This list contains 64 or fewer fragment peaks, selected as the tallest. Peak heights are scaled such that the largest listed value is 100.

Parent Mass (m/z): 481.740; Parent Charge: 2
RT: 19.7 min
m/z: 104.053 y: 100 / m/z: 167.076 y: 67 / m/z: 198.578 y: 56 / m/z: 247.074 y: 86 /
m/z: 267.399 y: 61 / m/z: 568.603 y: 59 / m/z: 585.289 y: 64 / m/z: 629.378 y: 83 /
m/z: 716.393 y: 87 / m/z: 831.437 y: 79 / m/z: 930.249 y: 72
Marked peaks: y6 629.378, y7 +S 716.393, y8 +D 831.437, b2 +MD 247.074, M immonium 104.053
Candidate: MDSAAQALR
Match confidence: 0.90
Formula: C38H67N13O14S; Monoisotopic mass: 961.4651 Da; Cleavages seen: 3 of 8; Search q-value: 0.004; Residues whose order the peaks leave open: A4-R9

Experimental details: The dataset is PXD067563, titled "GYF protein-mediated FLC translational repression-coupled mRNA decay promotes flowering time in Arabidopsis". Sampled organism(s): Arabidopsis thaliana. Recorded for this sample: material: seedlings; time: 1 week old; genotype: gyf-1 complemented with pGYF1-GYF1-GFP; treatment: GFP-Trap pull-down; extract: GFP-Trap immunoprecipitate, on-bead digest. The proteins had been digested by trypsin. How were the spectra acquired? On Orbitrap Eclipse, using HCD.